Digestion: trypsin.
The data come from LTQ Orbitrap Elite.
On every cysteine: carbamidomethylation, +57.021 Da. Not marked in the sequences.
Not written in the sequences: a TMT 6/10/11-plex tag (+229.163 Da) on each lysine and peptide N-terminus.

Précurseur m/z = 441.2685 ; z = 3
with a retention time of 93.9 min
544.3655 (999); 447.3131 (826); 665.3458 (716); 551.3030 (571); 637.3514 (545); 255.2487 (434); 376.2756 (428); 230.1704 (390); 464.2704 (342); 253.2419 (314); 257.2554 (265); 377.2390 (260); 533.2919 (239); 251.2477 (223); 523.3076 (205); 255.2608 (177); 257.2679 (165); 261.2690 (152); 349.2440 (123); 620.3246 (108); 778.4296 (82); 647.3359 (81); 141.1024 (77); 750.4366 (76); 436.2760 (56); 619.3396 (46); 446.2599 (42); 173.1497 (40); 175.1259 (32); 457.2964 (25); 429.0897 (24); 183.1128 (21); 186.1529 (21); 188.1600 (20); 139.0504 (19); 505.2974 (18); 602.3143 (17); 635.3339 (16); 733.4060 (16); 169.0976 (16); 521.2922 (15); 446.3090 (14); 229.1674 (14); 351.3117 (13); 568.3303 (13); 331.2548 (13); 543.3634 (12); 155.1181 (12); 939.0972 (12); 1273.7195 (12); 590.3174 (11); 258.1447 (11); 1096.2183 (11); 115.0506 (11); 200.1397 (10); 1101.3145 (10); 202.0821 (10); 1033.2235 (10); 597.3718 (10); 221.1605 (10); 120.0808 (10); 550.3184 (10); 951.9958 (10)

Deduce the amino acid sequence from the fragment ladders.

Precursor m/z 441.2685, charge 3+, neutral mass 1320.784 Da.

y-ion series, C-terminus onward, starting at 19.018 (water plus a proton):
y1 376.2756: +357.2578 = K(+229.16)
y2 447.3131: +71.0375 = A
y3 544.3655: +97.0524 = P
What remains between the final y ion and the whole peptide (MH+)? 777.43 = an unresolved gap

b fragments, read from the N-terminus, starting with one proton (1.007):
b1 377.2390: +376.2317 = F with the terminal +229.16
b2 464.2704: +87.0314 = S
b3 551.3030: +87.0326 = S
b4 665.3458: +114.0428 = N
b5 778.4296: +113.0838 = L/I
Remainder from the last b ion to MH+ minus water: 525.35 = an unresolved gap

Answer: the peptide is FSSNLPAK, with calculated mass 1320.781 Da. The mass differences alone cannot distinguish L from I.

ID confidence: firm, 99%
Fragment matches: 376.2756 [y1 +K], 447.3131 [y2 +A], 544.3655 [y3 +P], 377.2390 [b1 +F], 464.2704 [b2 +S], 551.3030 [b3 +S], 665.3458 [b4 +N], 778.4296 [b5 +L], 446.2599 [b2-H2O], 533.2919 [b3-H2O], 647.3359 [b4-H2O], 349.2440 [a1], 436.2760 [a2], 523.3076 [a3], 637.3514 [a4], 750.4366 [a5], 141.1024 [internal PA-CO], 169.0976 [internal PA], 202.0821 [internal SN], 120.0808 [Imm-F], 230.1704 [intact tag]